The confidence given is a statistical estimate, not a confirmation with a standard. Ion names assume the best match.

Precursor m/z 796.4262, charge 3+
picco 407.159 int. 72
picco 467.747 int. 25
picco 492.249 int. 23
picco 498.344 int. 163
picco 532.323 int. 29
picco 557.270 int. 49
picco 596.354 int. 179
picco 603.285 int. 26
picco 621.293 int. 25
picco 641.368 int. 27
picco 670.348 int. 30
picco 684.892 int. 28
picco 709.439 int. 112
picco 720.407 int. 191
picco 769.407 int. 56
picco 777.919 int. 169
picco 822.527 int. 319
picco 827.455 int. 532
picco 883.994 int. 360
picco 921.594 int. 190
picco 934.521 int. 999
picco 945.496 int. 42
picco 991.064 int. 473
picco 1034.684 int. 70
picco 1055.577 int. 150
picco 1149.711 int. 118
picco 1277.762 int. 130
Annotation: 498.344 = y4 | 641.368 = y11^2 | 684.892 = y12^2 +S | 720.407 = y13^2 +A | 777.919 = y14^2 +D | 827.455 = y15^2 +V | 883.994 = y16^2 +I | 934.521 = y17^2 +T | 991.064 = y18^2 +I | 1055.577 = y19^2 +E | 407.159 = b4 | 621.293 = b6 +IT | 769.407 = y14-NH3^2 | 603.285 = b6-H2O
Match: GGYEITIVDASNGREVIDIIPR
Estimated confidence: probable, 90%
Modifications: none | Formula: C104H171N29O35 | Intensity explained: 71% | Neutral mass: 2386.257 Da | Stretches of unproven order: G1-Y3, N12-D18, I19-R22
Probably mixed in: ALEGADLVIIPAGVPR (2+, m/z 795.97): 596.354 = y6 | 670.348 = b7 | 709.439 = y7 | 822.527 = y8 | 921.594 = y9 | 1034.684 = y10 | 1149.711 = y11 | 1277.762 = y13

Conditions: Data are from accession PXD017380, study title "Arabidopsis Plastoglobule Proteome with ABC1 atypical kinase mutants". Origin (species): Arabidopsis thaliana. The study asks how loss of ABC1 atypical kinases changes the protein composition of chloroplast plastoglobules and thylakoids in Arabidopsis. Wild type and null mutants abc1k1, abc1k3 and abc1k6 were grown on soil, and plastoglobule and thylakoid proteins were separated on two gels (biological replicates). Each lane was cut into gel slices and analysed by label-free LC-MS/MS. Sample conditions: strain: Col-0; time: 2.5 weeks growth; medium: soil, 16 hour photoperiod. Enzyme used for proteolysis: trypsin. Acquired on Q Exactive.